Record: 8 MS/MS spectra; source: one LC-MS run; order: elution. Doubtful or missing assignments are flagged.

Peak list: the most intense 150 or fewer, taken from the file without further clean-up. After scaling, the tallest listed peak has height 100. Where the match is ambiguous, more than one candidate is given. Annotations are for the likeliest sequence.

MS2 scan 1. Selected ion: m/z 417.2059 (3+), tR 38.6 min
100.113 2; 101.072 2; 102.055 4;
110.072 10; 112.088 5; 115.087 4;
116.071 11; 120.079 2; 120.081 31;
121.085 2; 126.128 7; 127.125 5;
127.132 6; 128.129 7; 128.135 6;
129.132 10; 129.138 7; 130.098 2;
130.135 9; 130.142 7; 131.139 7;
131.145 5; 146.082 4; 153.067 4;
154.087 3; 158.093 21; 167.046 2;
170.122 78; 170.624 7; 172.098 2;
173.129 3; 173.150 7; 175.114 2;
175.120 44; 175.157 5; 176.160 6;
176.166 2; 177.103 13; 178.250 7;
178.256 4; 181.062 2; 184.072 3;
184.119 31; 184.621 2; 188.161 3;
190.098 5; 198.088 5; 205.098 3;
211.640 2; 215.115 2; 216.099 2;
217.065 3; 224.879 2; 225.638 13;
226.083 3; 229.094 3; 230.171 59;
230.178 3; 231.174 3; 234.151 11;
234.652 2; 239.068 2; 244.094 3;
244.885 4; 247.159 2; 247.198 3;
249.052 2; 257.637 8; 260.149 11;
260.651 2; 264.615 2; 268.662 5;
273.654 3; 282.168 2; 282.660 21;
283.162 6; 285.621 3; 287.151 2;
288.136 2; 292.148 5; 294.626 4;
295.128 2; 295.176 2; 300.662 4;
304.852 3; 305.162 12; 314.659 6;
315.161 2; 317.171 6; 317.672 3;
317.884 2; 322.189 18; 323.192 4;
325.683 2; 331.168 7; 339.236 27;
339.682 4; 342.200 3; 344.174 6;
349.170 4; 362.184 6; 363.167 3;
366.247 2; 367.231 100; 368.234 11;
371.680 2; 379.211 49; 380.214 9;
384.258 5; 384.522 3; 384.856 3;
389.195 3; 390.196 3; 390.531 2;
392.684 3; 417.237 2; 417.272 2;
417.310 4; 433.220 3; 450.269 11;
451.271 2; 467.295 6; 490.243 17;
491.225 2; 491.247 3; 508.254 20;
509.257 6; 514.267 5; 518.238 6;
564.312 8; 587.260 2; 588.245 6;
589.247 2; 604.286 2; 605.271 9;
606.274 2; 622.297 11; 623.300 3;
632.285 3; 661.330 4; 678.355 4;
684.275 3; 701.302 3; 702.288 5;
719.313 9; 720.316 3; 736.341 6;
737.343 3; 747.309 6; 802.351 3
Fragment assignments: y1 +R = 175.120 | y2 +F = 322.189 | y3 +G = 379.211 | y4 +E = 508.254 | y5 +N = 622.297 | y6 +N = 736.341 | y7^3+ +M(+15.99) = 295.128 | b1 +(+229.16)-H = 367.231 | b1^2+ = 184.119 | b2 +M(+15.99) = 514.267 | b2^2+ = 257.637 | b3^2+ +N = 314.659 | b4^2+ +N = 371.680 | y1-NH3 = 158.093 | y2-NH3 = 305.162 | y3-NH3 = 362.184 | y4-H2O = 490.243 | y4-NH3 = 491.225 | y5-H2O = 604.286 | y5-NH3 = 605.271 | y6-NH3 = 719.313 | b2-CH4SO = 450.269 | b3-CH4SO = 564.312 | b4-CH4SO = 678.355 | b4-NH3^2+ = 363.167 | a1 = 339.236 | internal GF-CO = 177.103 | internal GF = 205.098 | internal NE-CO = 216.099 | internal NE-H2O = 226.083 | internal NN = 229.094 | internal NE = 244.094 | immonium E = 102.055 | immonium H = 110.072 | immonium R-NH3 = 112.088 | immonium F = 120.081 | cleaved tag = 230.171 | tag reporter = 126.128 | tag reporter = 127.125 | tag reporter = 127.132 | tag reporter = 128.129 | tag reporter = 128.135 | tag reporter = 129.132 | tag reporter = 129.138 | tag reporter = 130.135 | tag reporter = 130.142 | tag reporter = 131.139 | tag reporter = 131.145 | immonium F isotope = 121.085 | b1^2+ isotope = 184.621 | cleaved tag isotope = 231.174 | b3^2+ isotope = 315.161 | y2 isotope = 323.192 | b1 isotope = 368.234 | y3 isotope = 380.214 | b2-CH4SO isotope = 451.271 | y4-H2O isotope = 491.247 | y4 isotope = 509.257 | y5-NH3 isotope = 606.274 | y5 isotope = 623.300 | y6-NH3 isotope = 720.316 | y6 isotope = 737.343
Possible identities: {"(+229.16)-HM(+15.99)NNEGFR": 0.99}
Chemical formula: C49[13C]4H81N16[15N]O16S; Measured neutral mass: 1248.596 Da

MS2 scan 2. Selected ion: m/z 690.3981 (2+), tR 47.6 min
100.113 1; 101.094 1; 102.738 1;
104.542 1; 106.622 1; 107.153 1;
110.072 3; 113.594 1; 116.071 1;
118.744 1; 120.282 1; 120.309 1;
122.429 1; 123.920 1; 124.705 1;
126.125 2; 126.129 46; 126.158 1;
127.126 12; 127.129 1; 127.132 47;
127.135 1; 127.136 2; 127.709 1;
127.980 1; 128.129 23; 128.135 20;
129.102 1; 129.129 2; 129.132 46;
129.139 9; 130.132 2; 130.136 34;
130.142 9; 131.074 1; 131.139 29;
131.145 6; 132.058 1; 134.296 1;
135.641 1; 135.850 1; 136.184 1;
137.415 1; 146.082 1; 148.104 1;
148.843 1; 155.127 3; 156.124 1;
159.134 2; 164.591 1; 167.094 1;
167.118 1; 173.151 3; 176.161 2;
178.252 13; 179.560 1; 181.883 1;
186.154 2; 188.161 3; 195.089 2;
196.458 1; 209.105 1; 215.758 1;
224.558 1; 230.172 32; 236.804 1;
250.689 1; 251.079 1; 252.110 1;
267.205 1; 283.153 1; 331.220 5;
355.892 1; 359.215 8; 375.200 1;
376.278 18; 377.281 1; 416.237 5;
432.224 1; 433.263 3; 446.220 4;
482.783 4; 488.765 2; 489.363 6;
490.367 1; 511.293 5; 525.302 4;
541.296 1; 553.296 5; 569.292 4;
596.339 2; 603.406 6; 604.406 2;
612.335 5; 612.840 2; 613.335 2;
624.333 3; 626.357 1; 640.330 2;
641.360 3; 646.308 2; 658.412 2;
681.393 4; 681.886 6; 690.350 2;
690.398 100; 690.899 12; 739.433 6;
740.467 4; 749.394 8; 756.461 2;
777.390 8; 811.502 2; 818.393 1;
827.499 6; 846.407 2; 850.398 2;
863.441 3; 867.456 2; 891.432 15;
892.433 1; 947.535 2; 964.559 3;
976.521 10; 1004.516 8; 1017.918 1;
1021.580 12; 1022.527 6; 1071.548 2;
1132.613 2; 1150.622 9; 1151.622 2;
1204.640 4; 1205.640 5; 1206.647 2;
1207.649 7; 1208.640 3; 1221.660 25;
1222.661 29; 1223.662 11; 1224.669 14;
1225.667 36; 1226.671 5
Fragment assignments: y1 +K(+229.16) = 376.278 | y2 +I = 489.363 | y3 +N = 603.406 | y4 +H(+15.99) = 756.461 | y5 +A = 827.499 | y6 +H = 964.559 | y6^2+ = 482.783 | y7 +G = 1021.580 | y7^2+ = 511.293 | b1 +(+229.16)-E = 359.215 | b2 +G = 416.237 | b3 +H = 553.296 | b4 +A = 624.333 | b5 +H(+15.99) = 777.390 | b6 +N = 891.432 | b6^2+ = 446.220 | b7 +I = 1004.516 | y4-NH3 = 739.433 | y6-NH3 = 947.535 | a1 = 331.220 | a3 = 525.302 | a4 = 596.339 | a5 = 749.394 | a6 = 863.441 | a7 = 976.521 | p-H2O^2+ = 681.393 | p-NH3^2+ = 681.886 | p^2+ = 690.398 | immonium H = 110.072 | cleaved tag = 230.172 | tag reporter = 126.125 | tag reporter = 126.129 | tag reporter = 127.126 | tag reporter = 127.129 | tag reporter = 127.132 | tag reporter = 127.135 | tag reporter = 127.136 | tag reporter = 128.129 | tag reporter = 128.135 | tag reporter = 129.129 | tag reporter = 129.132 | tag reporter = 129.139 | tag reporter = 130.132 | tag reporter = 130.136 | tag reporter = 130.142 | tag reporter = 131.139 | tag reporter = 131.145 | y1 isotope = 377.281 | y2 isotope = 490.367 | y3 isotope = 604.406 | p^2+ isotope = 690.899 | b6 isotope = 892.433
Possible identities: {"(+229.16)-EGHAH(+15.99)NIK(+229.16)": 0.70, "anything else": 0.30}
Measured neutral mass: 1378.782 Da

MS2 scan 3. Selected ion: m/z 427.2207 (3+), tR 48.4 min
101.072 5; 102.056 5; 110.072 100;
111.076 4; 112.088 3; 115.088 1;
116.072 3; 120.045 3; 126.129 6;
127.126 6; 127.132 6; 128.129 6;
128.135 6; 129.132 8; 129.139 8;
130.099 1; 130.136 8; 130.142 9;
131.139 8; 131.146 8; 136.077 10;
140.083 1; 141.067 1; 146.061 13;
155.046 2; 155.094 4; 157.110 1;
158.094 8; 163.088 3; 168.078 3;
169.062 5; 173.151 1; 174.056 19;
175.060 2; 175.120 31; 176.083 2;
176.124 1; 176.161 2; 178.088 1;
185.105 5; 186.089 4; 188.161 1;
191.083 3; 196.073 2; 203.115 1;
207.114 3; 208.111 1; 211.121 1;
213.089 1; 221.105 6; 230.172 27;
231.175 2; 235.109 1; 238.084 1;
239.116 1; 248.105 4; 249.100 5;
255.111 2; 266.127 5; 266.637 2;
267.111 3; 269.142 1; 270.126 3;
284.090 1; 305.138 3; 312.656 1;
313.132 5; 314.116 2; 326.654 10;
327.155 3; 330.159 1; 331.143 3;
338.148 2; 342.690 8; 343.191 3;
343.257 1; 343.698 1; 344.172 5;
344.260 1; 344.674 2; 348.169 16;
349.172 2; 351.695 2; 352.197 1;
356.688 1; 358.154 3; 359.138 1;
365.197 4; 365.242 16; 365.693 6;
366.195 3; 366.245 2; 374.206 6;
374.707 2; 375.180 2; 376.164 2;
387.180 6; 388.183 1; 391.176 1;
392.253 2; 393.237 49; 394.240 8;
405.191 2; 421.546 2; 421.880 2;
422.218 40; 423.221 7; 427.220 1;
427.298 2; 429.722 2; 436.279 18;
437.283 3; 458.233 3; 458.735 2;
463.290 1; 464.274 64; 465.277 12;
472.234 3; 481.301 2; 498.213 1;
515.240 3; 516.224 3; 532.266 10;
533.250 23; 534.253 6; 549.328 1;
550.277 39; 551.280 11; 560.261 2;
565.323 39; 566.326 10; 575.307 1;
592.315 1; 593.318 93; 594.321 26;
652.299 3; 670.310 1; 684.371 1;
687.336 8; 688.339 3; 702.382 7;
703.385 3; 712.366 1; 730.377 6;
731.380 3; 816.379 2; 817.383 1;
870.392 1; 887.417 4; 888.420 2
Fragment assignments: y1 +R = 175.120 | y2 +W(+3.99) = 365.197 | y3 +G = 422.218 | y4 +Q = 550.277 | y5 +H = 687.336 | y5^2+ = 344.172 | y6 +E = 816.379 | y7 +A = 887.417 | b1 +(+229.16)-Y = 393.237 | b2 +A = 464.274 | b3 +E = 593.318 | b4 +H = 730.377 | b4^2+ = 365.693 | b5^2+ +Q = 429.722 | b6^2+ +G = 458.233 | y1-H2O = 157.110 | y1-NH3 = 158.094 | y2-NH3 = 348.169 | y3-NH3 = 405.191 | y4-H2O = 532.266 | y4-NH3 = 533.250 | y5-NH3 = 670.310 | y7-NH3 = 870.392 | b3-H2O = 575.307 | b4-H2O = 712.366 | b4-H2O^2+ = 356.688 | a1 = 365.242 | a2 = 436.279 | a3 = 565.323 | a4 = 702.382 | p-NH3^3+ = 421.546 | p^3+ = 427.220 | internal QG = 186.089 | internal EH-CO = 239.116 | internal GW(+3.99) = 248.105 | internal EH-H2O = 249.100 | internal HQ = 266.127 | internal EH = 267.111 | internal AEH = 338.148 | internal QGW(+3.99) = 376.164 | immonium Q = 101.072 | immonium E = 102.056 | immonium H = 110.072 | immonium R-NH3 = 112.088 | immonium Y = 136.077 | cleaved tag = 230.172 | tag reporter = 126.129 | tag reporter = 127.126 | tag reporter = 127.132 | tag reporter = 128.129 | tag reporter = 128.135 | tag reporter = 129.132 | tag reporter = 129.139 | tag reporter = 130.136 | tag reporter = 130.142 | tag reporter = 131.139 | tag reporter = 131.146 | immonium H isotope = 111.076 | y1 isotope = 176.124 | cleaved tag isotope = 231.175 | y5^2+ isotope = 344.674 | y2-NH3 isotope = 349.172 | b4^2+ isotope = 366.195 | a1 isotope = 366.245 | b1 isotope = 394.240 | p-NH3^3+ isotope = 421.880 | y3 isotope = 423.221 | a2 isotope = 437.283 | b6^2+ isotope = 458.735 | b2 isotope = 465.277 | y4-NH3 isotope = 534.253 | y4 isotope = 551.280 | a3 isotope = 566.326 | b3 isotope = 594.321 | y5 isotope = 688.339 | a4 isotope = 703.385 | b4 isotope = 731.380 | y6 isotope = 817.383 | y7 isotope = 888.420
Possible identities: {"(+229.16)-YAEHQGW(+3.99)R": 0.90}
Chemical formula: C54[13C]4H83N16[15N]O16; Measured neutral mass: 1278.640 Da

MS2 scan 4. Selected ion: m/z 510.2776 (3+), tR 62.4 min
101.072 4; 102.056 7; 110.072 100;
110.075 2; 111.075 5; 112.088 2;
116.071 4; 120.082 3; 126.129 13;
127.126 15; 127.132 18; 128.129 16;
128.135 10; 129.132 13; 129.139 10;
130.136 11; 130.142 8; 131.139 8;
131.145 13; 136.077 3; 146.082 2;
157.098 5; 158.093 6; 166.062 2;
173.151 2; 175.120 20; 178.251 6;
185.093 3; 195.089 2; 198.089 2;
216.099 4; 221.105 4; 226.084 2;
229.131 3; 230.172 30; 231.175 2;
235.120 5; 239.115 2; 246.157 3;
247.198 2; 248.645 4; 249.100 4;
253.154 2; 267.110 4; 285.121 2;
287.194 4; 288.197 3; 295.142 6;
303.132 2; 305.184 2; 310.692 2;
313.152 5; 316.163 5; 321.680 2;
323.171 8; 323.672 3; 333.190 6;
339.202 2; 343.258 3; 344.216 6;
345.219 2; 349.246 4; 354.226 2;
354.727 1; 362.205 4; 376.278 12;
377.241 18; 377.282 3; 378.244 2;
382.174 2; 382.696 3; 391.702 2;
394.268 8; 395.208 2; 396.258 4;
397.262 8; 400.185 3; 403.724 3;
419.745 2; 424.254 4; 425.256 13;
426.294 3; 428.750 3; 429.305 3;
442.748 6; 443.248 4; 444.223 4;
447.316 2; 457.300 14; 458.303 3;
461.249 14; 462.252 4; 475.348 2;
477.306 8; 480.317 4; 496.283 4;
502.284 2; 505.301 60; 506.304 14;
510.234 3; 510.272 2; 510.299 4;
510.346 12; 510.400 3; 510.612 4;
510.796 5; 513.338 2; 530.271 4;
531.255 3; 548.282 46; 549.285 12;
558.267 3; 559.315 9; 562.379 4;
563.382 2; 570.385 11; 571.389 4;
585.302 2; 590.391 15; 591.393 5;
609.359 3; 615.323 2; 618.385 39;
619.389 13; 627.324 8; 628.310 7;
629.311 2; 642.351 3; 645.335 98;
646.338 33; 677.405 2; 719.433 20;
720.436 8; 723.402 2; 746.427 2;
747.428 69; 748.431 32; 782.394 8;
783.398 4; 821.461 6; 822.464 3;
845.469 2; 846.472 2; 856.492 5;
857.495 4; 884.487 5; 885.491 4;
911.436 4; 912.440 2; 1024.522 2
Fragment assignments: y1 +R = 175.120 | y2 +A = 246.157 | y3 +S = 333.190 | y4 +Q = 461.249 | y5 +S = 548.282 | y6 +P = 645.335 | y6^2+ = 323.171 | y7 +H = 782.394 | y7^2+ = 391.702 | y8 +E = 911.436 | y9 +L = 1024.522 | b1 +(+229.16)-F = 377.241 | b2 +Q = 505.301 | b3 +L = 618.385 | b4 +E = 747.428 | b5 +H = 884.487 | b5^2+ = 442.748 | y1-NH3 = 158.093 | y2-NH3 = 229.131 | y3-NH3 = 316.163 | y4-NH3 = 444.223 | y5-H2O = 530.271 | y5-NH3 = 531.255 | y6-H2O = 627.324 | y6-NH3 = 628.310 | y7-H2O^2+ = 382.696 | a1 = 349.246 | a2 = 477.306 | a3 = 590.391 | a4 = 719.433 | a5 = 856.492 | internal PS-CO = 157.098 | internal PS = 185.093 | internal SQ-H2O = 198.089 | internal SQ = 216.099 | internal HP = 235.120 | internal EH-CO = 239.115 | internal EH-H2O = 249.100 | internal EH = 267.110 | internal SQS-H2O = 285.121 | internal PSQ-H2O = 295.142 | internal SQS = 303.132 | internal PSQ = 313.152 | internal PSQS = 400.185 | immonium Q = 101.072 | immonium E = 102.056 | immonium H = 110.072 | immonium R-NH3 = 112.088 | immonium F = 120.082 | cleaved tag = 230.172 | tag reporter = 126.129 | tag reporter = 127.126 | tag reporter = 127.132 | tag reporter = 128.129 | tag reporter = 128.135 | tag reporter = 129.132 | tag reporter = 129.139 | tag reporter = 130.136 | tag reporter = 130.142 | tag reporter = 131.139 | tag reporter = 131.145 | immonium H isotope = 111.075 | cleaved tag isotope = 231.175 | y6^2+ isotope = 323.672 | b1 isotope = 378.244 | b5^2+ isotope = 443.248 | y4 isotope = 462.252 | b2 isotope = 506.304 | y5 isotope = 549.285 | a3 isotope = 591.393 | b3 isotope = 619.389 | y6-NH3 isotope = 629.311 | y6 isotope = 646.338 | a4 isotope = 720.436 | b4 isotope = 748.431 | y7 isotope = 783.398 | a5 isotope = 857.495 | b5 isotope = 885.491 | y8 isotope = 912.440
Possible identities: {"(+229.16)-FQLEHPSQSAR": 0.99}
Chemical formula: C64[13C]4H106N19[15N]O20; Measured neutral mass: 1527.811 Da

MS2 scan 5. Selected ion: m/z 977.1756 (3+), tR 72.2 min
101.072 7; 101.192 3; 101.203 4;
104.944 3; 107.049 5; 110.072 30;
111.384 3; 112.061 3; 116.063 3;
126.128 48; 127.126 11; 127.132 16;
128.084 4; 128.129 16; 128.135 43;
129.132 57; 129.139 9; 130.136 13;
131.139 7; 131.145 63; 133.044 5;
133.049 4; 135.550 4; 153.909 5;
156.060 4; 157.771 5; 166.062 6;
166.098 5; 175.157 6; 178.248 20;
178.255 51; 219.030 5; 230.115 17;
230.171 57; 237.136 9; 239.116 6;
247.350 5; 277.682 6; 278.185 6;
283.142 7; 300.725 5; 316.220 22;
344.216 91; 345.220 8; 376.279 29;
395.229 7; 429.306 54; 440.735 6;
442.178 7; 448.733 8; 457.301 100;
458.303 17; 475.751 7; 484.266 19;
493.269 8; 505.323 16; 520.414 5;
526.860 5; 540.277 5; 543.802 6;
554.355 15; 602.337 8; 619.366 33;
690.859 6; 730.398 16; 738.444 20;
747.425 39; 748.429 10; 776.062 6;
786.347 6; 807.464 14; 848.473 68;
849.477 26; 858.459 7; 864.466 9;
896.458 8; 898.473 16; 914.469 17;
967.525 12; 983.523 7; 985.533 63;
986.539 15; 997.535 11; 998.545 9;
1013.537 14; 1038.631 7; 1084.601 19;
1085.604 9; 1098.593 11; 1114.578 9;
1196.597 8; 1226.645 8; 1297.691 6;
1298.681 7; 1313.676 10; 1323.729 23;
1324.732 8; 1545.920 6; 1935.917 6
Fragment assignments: no ion series assigned
Possible identities: not identified
Measured neutral mass: 2928.505 Da

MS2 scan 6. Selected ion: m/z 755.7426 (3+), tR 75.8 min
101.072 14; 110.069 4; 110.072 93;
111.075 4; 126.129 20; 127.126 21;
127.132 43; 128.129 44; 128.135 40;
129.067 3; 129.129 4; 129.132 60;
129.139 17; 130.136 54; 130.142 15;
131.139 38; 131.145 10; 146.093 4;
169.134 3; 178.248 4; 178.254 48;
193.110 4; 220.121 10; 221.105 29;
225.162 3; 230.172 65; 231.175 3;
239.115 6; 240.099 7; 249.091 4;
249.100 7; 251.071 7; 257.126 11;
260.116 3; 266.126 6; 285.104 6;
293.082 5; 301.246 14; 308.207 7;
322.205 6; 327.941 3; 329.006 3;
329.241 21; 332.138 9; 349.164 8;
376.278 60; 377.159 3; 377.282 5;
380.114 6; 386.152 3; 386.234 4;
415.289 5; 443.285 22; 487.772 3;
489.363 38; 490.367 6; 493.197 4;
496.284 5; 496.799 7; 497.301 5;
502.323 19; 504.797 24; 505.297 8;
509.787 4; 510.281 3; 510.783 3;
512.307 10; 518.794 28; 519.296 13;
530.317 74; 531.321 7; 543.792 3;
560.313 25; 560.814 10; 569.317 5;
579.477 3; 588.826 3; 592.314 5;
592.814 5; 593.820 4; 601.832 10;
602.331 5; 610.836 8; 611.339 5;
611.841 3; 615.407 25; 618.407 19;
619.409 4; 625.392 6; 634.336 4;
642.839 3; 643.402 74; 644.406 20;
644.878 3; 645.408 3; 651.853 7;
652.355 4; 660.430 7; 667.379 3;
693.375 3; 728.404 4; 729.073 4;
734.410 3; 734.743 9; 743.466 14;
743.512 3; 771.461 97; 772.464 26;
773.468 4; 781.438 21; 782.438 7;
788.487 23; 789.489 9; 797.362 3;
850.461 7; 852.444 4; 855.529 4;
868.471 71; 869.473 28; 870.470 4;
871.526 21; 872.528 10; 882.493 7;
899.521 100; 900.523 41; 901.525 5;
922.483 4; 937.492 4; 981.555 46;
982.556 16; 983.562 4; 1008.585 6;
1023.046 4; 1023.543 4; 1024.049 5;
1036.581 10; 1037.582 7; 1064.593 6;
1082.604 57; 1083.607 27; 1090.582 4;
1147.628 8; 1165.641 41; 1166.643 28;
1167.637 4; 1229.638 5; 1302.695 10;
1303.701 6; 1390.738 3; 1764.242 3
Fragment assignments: y1 +K(+229.16) = 376.278 | y2 +L = 489.363 | y3 +E = 618.407 | y4 +M(+31.99) = 781.438 | y5 +S = 868.471 | y6 +L = 981.555 | y7 +T = 1082.604 | y8 +M(+15.99) = 1229.638 | b1 +(+229.16)-V = 329.241 | b2 +N = 443.285 | b3 +S = 530.317 | b4 +I = 643.402 | b5 +Q = 771.461 | b6 +Q = 899.521 | b7 +H = 1036.581 | b7^2+ = 518.794 | b8^2+ +M(+15.99) = 592.314 | b9^2+ +T = 642.839 | y5-H2O = 850.461 | y7-H2O = 1064.593 | y8-CH4SO = 1165.641 | y9-CH4SO = 1302.695 | b3-H2O = 512.307 | b4-H2O = 625.392 | b6-NH3 = 882.493 | b7-H2O^2+ = 509.787 | b7-NH3^2+ = 510.281 | a1 = 301.246 | a2 = 415.289 | a3 = 502.323 | a4 = 615.407 | a5 = 743.466 | a6 = 871.526 | a7 = 1008.585 | p-CH4SO^3+ = 734.410 | internal M(+15.99)T = 249.091 | internal SM(+31.99) = 251.071 | internal QQ = 257.126 | internal QH = 266.126 | internal HM(+15.99) = 285.104 | internal M(+31.99)E = 293.082 | internal SM(+31.99)E = 380.114 | internal HM(+15.99)T = 386.152 | internal LSM(+31.99)E = 493.197 | immonium Q = 101.072 | immonium H = 110.072 | cleaved tag = 230.172 | tag reporter = 126.129 | tag reporter = 127.126 | tag reporter = 127.132 | tag reporter = 128.129 | tag reporter = 128.135 | tag reporter = 129.129 | tag reporter = 129.132 | tag reporter = 129.139 | tag reporter = 130.136 | tag reporter = 130.142 | tag reporter = 131.139 | tag reporter = 131.145 | immonium H isotope = 111.075 | cleaved tag isotope = 231.175 | y1 isotope = 377.282 | y2 isotope = 490.367 | b7-NH3^2+ isotope = 510.783 | b7^2+ isotope = 519.296 | b3 isotope = 531.321 | b8^2+ isotope = 592.814 | y3 isotope = 619.409 | b4 isotope = 644.406 | b4 2nd isotope = 645.408 | b5 isotope = 772.464 | b5 2nd isotope = 773.468 | y4 isotope = 782.438 | y5 isotope = 869.473 | y5 2nd isotope = 870.470 | a6 isotope = 872.528 | b6 isotope = 900.523 | b6 2nd isotope = 901.525 | y6 isotope = 982.556 | y6 2nd isotope = 983.562 | b7 isotope = 1037.582 | y7 isotope = 1083.607 | y8-CH4SO isotope = 1166.643 | y8-CH4SO 2nd isotope = 1167.637 | y9-CH4SO isotope = 1303.701
Possible identities: {"(+229.16)-VNSIQQHM(+15.99)TLSM(+31.99)ELK(+229.16)": 0.90}
Chemical formula: C90[13C]8H167N23[15N]2O31S2; Measured neutral mass: 2264.206 Da

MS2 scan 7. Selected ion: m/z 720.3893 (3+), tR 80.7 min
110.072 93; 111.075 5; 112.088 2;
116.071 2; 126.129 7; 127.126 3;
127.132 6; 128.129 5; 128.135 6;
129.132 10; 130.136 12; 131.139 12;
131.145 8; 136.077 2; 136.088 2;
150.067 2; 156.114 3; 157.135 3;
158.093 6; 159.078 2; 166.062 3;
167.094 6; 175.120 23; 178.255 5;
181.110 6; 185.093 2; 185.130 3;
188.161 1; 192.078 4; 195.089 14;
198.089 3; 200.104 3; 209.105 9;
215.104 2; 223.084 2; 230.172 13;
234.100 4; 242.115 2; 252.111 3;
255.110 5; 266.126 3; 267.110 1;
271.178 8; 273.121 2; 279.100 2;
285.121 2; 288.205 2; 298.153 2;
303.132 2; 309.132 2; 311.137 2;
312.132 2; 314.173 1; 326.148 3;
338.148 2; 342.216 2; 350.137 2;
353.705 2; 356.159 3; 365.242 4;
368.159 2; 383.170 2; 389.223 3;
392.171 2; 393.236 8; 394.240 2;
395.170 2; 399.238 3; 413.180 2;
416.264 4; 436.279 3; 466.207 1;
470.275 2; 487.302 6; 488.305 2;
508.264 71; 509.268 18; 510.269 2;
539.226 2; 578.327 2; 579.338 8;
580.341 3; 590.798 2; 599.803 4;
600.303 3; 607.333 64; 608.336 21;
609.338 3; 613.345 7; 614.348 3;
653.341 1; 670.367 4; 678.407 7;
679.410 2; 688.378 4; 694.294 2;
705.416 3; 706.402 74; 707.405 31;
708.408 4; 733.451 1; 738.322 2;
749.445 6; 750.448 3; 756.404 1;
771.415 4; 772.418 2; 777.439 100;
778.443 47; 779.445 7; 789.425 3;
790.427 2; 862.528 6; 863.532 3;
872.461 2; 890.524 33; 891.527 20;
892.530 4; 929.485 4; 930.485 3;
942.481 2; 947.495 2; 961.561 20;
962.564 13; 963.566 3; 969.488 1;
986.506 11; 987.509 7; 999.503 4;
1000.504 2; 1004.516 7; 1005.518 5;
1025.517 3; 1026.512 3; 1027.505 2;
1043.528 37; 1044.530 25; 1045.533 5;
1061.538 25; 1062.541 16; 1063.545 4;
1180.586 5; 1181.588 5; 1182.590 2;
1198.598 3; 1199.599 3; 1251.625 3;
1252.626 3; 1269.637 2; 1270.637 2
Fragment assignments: no ion series assigned
Possible identities: unassigned
Measured neutral mass: 2158.146 Da

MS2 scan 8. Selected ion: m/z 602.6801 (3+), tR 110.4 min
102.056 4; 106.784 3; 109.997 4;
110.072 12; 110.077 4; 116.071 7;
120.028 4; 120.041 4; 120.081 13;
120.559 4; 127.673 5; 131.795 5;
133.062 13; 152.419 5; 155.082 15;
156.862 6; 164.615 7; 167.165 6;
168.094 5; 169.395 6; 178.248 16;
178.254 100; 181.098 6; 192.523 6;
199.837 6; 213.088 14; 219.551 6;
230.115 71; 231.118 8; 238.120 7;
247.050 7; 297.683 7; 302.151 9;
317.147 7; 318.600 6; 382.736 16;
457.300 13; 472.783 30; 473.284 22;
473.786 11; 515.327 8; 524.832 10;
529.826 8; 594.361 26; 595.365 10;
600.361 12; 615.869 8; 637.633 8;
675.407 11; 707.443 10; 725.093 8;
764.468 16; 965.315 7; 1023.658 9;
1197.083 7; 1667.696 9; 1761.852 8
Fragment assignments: y1 +N = 133.062 | y2 +P = 230.115 | y3 +S = 317.147 | b2 +(+229.16)-NI = 457.300 | b3 +H = 594.361 | b3^2+ = 297.683 | b4 +L = 707.443 | b5 +G = 764.468 | b5^2+ = 382.736 | y2-NH3 = 213.088 | b7-H2O^2+ = 472.783 | internal GP = 155.082 | internal PGF = 302.151 | immonium H = 110.072 | immonium F = 120.081 | y2 isotope = 231.118 | b7-H2O^2+ isotope = 473.284 | b7-H2O^2+ 2nd isotope = 473.786 | b3 isotope = 595.365
Possible identities: {"(+229.16)-NIHLGPTLPGFLSPN": 0.99}
Chemical formula: C81[13C]4H133N20[15N]O22; Measured neutral mass: 1805.018 Da

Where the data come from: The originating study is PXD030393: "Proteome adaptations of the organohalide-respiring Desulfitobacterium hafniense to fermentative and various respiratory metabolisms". Organism: Desulfitobacterium hafniense DCB-2. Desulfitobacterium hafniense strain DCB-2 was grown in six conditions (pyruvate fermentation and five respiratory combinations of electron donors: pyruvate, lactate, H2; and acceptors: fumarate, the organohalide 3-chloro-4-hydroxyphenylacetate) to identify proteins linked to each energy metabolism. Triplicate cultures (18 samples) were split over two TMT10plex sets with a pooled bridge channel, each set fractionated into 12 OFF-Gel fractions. Sample conditions: strain: DCB-2; material: cells; extract: OFF-Gel peptide fraction; fraction: 09. Protein cleavage by trypsin. Instrument and fragmentation method: Orbitrap Fusion Lumos, HCD.